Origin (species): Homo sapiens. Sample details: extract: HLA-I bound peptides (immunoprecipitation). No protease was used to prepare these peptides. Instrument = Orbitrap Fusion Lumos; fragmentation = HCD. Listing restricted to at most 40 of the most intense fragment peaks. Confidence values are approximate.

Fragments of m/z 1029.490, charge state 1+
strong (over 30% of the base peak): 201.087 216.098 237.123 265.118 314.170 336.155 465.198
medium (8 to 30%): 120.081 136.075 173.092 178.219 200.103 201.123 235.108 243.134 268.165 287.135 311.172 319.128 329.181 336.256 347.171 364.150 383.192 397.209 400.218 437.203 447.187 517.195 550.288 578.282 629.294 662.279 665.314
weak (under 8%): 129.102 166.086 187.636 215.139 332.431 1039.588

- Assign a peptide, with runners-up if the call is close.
  TYAEISQAF
Chance of being right: 99%

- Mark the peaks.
  120.08 [immonium F], 136.08 [immonium Y], 166.09 [y1], 173.09 [int. AE-CO], 200.10 [int. QA], 201.09 [int. AE], 201.12 [int. IS], 215.14 [int. EI-CO], 216.10 [int. SQ], 235.11 [int. YA], 237.12 [y2], 243.13 [int. EI], 265.12 [b2], 287.14 [int. SQA], 311.17 [int. ISQ-H2O], 314.17 [int. AEI], 329.18 [int. ISQ], 336.16 [b3], 347.17 [y3-H2O], 364.15 [int. YAE], 400.22 [int. ISQA], 437.20 [a4], 447.19 [b4-H2O], 465.20 [b4], 550.29 [a5], 578.28 [b5], 665.31 [b6]

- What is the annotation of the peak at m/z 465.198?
  m/z 465.198: b4, the first 4 residues (TYAE), charge 1+.